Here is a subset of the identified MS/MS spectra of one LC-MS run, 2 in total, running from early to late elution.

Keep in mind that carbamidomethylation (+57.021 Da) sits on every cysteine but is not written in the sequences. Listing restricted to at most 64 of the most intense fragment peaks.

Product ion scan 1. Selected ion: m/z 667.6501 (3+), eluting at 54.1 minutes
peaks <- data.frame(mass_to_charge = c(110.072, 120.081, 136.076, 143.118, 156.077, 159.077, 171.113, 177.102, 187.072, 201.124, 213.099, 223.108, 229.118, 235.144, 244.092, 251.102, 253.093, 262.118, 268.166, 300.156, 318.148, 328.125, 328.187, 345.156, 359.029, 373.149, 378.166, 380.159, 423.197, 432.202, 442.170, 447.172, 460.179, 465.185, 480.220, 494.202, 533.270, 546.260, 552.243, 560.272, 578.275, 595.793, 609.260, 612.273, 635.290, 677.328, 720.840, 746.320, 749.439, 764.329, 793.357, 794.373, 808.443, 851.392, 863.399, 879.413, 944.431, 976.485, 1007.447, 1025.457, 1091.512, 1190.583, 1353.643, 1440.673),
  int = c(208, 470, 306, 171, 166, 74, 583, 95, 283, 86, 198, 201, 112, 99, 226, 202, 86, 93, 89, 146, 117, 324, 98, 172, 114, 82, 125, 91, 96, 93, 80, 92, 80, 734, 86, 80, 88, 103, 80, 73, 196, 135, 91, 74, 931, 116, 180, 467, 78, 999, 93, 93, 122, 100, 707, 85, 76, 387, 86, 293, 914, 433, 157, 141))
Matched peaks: 110.072 is Imm-H, 120.081 is Imm-F, 136.076 is Imm-Y, 143.118 is a2, 156.077 is y1, 159.077 is internal GE-28, 171.113 is b2, 187.072 is internal GE, 201.124 is internal DL-28, 213.099 is y2, 223.108 is internal SY-28, 229.118 is internal DL, 244.092 is internal GEG, 251.102 is internal SY, 253.093 is internal HD, 262.118 is internal GGF, 300.156 is b3, 318.148 is y6^2, 328.125 is y3, 328.187 is internal VDL, 378.166 is internal YVD, 423.197 is y8-18^2, 432.202 is y8^2, 447.172 is y4-18, 465.185 is y4, 546.260 is y10^2, 578.275 is y5, 595.793 is y11^2, 635.290 is y6, 677.328 is y12^2, 720.840 is y13^2, 746.320 is y7-18, 764.329 is y7, 793.357 is b8-18, 794.373 is y14^2, 851.392 is y16^2, 863.399 is y8, 944.431 is y18^2, 976.485 is y9, 1007.447 is b10-18, 1025.457 is b10, 1091.512 is y10, 1190.583 is y11, 1353.643 is y12, 1440.673 is y13
Match: LGEGGFSYVDLVEGLHDGH 99%

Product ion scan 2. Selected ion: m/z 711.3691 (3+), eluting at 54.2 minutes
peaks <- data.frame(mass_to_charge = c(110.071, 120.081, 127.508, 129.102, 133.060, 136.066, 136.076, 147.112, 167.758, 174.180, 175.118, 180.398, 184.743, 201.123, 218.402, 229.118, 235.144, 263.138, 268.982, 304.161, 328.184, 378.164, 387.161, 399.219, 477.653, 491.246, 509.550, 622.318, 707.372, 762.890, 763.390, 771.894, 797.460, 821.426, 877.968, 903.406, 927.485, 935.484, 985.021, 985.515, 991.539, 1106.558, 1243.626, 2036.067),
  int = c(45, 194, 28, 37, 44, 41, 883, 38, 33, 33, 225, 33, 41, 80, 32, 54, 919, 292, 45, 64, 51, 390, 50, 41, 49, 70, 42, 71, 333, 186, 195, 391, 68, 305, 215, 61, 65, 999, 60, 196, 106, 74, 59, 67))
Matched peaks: 110.071 is Imm-H, 120.081 is Imm-F, 136.076 is Imm-Y, 175.118 is y1, 201.123 is internal DL-28, 229.118 is internal DL, 235.144 is a2, 263.138 is b2, 328.184 is internal VDL, 378.164 is b3, 491.246 is b4, 622.318 is y10^2, 707.372 is y12^2, 762.890 is y13-18^2, 763.390 is y13-17^2, 771.894 is y13^2, 797.460 is y6, 821.426 is y14^2, 877.968 is y15^2, 935.484 is y16^2, 985.021 is y17^2, 991.539 is y8, 1106.558 is y9, 1243.626 is y10
Match: YVDLVEGLHDGHFYALKR 99%

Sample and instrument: Taxon: Homo sapiens. Tandem mass spectra were obtained by HCD.